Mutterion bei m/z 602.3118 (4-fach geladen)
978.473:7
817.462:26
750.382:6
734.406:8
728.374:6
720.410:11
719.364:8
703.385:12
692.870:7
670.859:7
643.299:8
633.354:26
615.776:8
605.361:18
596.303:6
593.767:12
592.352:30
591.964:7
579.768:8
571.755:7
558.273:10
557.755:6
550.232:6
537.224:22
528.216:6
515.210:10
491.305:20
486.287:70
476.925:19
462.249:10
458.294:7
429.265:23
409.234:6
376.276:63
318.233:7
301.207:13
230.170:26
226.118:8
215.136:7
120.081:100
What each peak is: {"y(1) +K[TMT6plex]": 376.276, "y(2) +D": 491.305, "y(3) +T": 592.352, "y(4) +Q": 720.410, "y(5) +P": 817.462, "y(5)++": 409.234, "b(1) +[TMT6plex]-A": 301.207, "b(2) +Q": 429.265, "b(3) +G": 486.287, "b(4) +F": 633.354, "b(5) +T": 734.406, "y(4)-NH3": 703.385, "a(3)": 458.294, "a(4)": 605.361, "internal-PQ": 226.118, "imm F": 120.081, "cleaved tag": 230.170}
Candidate: [TMT6plex]-AQGFTEDTIVFLPQTDK[TMT6plex] plus a calcium ion in place of two protons (+37.947 Da), site not determined - 0.90
From protein: Prostaglandin-H2 D-isomerase (PTGDS, P41222)
Protein's organism: Homo sapiens

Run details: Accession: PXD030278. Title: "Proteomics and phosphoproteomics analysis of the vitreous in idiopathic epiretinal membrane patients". Material from Homo sapiens was analysed. Experimental condition: material: vitreous humor. Digestion of the proteins employed trypsin. The instrument in this experiment was Orbitrap Exploris 480; ions were fragmented by HCD.